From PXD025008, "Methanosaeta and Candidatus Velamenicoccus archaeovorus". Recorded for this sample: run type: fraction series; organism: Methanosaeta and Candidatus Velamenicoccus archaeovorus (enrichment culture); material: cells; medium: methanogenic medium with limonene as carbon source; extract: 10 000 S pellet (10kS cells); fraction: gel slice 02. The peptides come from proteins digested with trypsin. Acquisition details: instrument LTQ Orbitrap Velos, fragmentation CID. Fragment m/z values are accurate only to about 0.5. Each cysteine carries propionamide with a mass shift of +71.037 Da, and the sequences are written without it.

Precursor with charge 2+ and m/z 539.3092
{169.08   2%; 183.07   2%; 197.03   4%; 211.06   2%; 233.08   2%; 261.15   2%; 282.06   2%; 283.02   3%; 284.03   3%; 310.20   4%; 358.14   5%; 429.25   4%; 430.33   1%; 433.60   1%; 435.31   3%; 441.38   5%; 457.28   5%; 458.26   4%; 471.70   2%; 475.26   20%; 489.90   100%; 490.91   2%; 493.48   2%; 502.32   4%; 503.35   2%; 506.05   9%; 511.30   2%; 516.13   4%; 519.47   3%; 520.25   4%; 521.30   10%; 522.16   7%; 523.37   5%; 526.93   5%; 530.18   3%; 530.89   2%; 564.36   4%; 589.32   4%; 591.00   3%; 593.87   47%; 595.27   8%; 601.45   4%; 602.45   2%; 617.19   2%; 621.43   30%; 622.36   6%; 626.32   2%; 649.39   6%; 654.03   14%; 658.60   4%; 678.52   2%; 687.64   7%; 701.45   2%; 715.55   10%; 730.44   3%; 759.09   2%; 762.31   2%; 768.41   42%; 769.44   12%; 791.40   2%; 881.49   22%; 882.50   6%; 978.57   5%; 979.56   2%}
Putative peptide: VPIFGEFLR (prob. 98%)
Precursor error: +1.8 ppm
Matched intensity: 51%
Observed mass: 1076.604 Da
Order taken from the database: F7-R9
Interpreted peaks: [(197.03, "b2"), (310.20, "b3"), (429.25, "a4"), (435.31, "y3"), (441.38, "y7(2+)"), (457.28, "b4"), (489.90, "y8(2+)"), (564.36, "y4"), (621.43, "y5"), (622.36, "y5 isotope"), (768.41, "y6"), (769.44, "y6 isotope"), (881.49, "y7"), (882.50, "y7 isotope"), (978.57, "y8"), (979.56, "y8 isotope")]